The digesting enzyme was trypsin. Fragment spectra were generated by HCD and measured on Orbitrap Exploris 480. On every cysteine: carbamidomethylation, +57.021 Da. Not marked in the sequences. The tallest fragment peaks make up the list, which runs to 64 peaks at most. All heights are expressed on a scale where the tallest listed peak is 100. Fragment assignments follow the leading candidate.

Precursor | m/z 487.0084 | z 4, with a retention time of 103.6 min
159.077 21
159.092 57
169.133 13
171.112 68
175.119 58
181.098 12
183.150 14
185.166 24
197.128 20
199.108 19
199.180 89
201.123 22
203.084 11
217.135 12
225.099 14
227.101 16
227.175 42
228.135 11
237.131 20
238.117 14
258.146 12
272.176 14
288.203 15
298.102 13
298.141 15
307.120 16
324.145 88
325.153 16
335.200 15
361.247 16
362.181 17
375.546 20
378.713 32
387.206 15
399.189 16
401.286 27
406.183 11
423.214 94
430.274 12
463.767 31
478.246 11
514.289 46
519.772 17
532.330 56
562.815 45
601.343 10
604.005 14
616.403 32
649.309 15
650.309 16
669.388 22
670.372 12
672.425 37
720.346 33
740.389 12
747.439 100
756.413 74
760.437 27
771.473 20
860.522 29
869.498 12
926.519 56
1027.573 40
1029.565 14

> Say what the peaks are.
[(175.119, "y1 +R"), (288.203, "y2 +L"), (401.286, "y3 +L"), (532.330, "y4 +M"), (669.388, "y5 +H"), (335.200, "y5^2"), (756.413, "y6 +S"), (378.713, "y6^2"), (869.498, "y7 +L"), (926.519, "y8 +G"), (463.767, "y8^2"), (1027.573, "y9 +T"), (514.289, "y9^2"), (562.815, "y10^2 +P"), (375.546, "y10^3"), (324.145, "b2 +WH"), (423.214, "b3 +V"), (649.309, "b5 +PE"), (720.346, "b6 +A"), (159.077, "int(TG)"), (169.133, "int(VP-CO)"), (171.112, "int(GL)"), (181.098, "int(TP-H2O)"), (197.128, "int(VP)"), (199.108, "int(TP)"), (199.180, "int(LL-CO)"), (201.123, "int(LS)"), (225.099, "int(SH)"), (227.101, "int(PE)"), (227.175, "int(LL)"), (258.146, "int(GLS)"), (298.141, "int(PEA)"), (399.189, "int(PEAT)"), (159.092, "W immonium")]

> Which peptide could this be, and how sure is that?
WHVPEATPTGLSHMLLR [firm, 99%]

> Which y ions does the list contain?
y1, y2, y3, y4, y5, y6, y7, y8, y9 and y10.

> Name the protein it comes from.
Arylamine N-acetyltransferase (nhoA, Q1LE20), residues 107 to 123.

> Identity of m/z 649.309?
m/z 649.309, ion b5, the first 5 residues (WHVPE), charge 1+.